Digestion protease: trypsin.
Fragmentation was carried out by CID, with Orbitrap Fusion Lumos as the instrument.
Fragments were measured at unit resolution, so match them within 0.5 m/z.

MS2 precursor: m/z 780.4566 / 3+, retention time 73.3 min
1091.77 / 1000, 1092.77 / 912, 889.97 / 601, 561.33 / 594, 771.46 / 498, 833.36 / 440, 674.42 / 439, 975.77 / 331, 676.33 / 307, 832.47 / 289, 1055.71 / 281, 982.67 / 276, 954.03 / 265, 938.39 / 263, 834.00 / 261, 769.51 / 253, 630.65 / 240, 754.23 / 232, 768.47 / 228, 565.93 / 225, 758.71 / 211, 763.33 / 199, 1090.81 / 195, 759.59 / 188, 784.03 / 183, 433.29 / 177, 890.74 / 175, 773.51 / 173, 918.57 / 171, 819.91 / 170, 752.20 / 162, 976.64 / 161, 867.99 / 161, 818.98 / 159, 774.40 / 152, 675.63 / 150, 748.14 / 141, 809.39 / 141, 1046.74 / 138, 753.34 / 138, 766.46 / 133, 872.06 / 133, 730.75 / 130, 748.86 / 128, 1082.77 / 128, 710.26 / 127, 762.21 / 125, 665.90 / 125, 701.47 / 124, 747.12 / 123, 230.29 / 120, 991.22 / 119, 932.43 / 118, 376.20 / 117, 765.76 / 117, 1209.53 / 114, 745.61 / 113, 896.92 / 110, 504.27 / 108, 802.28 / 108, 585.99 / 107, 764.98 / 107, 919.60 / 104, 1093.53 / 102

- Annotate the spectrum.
  376.20: y(1)
433.29: y(2)
504.27: y(3)
561.33: y(4)
565.93: y(7)(2+)
630.65: y(8)(2+)
665.90: y(9)(2+)
674.42: y(5)
676.33: b(4)
701.47: y(10)(2+)
773.51: y(6)
784.03: b(10)(2+)
832.47: y(12)(2+)
833.36: b(11)(2+)
867.99: y(13)(2+)
889.97: b(12)(2+)
918.57: b(13)(2+)
932.43: y(14)(2+)
938.39: b(6)
954.03: b(14)(2+)
975.77: y(15)(2+)
982.67: b(15)(2+)
1209.53: b(9)

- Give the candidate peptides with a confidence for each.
  - (tmt)-C(cam)SQAVYAAEK(tmt)VIGAGK(tmt) - high, 99%

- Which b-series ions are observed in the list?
  b4, b6, b9, b10, b11, b12, b13, b14 and b15.

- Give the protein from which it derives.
  Cysteine and glycine-rich protein 1 (CSRP1, P21291), residues 122 to 137.

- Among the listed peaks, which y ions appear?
  y1, y2, y3, y4, y5, y6, y7, y8, y9, y10, y12, y13, y14 and y15.